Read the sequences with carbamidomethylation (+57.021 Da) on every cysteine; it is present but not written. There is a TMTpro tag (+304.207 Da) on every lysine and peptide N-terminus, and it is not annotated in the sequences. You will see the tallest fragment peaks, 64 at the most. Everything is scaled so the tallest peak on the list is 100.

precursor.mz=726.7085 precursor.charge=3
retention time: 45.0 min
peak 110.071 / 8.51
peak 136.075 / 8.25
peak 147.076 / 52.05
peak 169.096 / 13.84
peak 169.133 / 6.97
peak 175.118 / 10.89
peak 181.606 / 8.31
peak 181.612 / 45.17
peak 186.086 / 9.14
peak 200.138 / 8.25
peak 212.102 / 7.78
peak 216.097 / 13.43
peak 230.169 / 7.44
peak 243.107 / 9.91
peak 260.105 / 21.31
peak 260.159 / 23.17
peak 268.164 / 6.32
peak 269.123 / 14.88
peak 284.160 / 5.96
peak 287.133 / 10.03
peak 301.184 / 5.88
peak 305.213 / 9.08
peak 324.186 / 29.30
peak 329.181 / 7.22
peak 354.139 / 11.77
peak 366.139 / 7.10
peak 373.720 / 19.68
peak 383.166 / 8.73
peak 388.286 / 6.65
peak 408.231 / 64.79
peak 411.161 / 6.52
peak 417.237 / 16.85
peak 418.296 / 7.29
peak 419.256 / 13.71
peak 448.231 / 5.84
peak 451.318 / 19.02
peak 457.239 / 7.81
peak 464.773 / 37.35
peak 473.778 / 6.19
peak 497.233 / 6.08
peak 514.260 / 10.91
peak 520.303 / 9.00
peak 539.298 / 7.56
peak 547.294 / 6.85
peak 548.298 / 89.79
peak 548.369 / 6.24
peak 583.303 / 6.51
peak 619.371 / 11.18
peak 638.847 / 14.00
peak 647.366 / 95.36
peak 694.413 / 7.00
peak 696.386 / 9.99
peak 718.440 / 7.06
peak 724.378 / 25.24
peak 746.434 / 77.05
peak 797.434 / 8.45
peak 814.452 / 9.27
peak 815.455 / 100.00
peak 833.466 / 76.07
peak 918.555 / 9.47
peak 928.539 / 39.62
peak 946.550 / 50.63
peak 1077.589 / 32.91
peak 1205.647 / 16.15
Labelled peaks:
y(1) 147.076
int. AN 186.086
int. TN 216.097
int. ANG 243.107
int. MQ 260.105
y(2) 260.159
int. ATN-H2O 269.123
int. ATN 287.133
intact tag 305.213
int. TNL 329.181
b(1) 419.256
y(4)-H2O 457.239
a(2) 520.303
b(2) 548.298
a(3) 619.371
b(3) 647.366
a(4) 718.440
b(4) 746.434
b(5)-H2O 815.455
b(5) 833.466
a(6) 918.555
b(6)-H2O 928.539
b(6) 946.550
b(7) 1077.589
b(8) 1205.647
Possible identities:
#1 NEVVSLMQANGAGGATNLQ (0.99)
Elemental formula: C84[13C]7H153N25[15N]2O32S; Calculated monoisotopic mass: 2177.1071 Da; Cleavages seen: 10 of 18; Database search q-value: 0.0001; Protein: Cyclin-dependent kinase 4 inhibitor C (CDKN2C, P42773); Location: 150-168; Precursor neutral mass: 2177.104 Da; Order not fixed by the main ion series: A9-N17

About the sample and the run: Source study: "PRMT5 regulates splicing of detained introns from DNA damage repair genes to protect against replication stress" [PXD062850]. Biological source: Homo sapiens. Sample conditions: material: Merkel cell carcinoma cells. Proteins were digested with trypsin. MS instrument: Orbitrap Eclipse | fragmentation: HCD.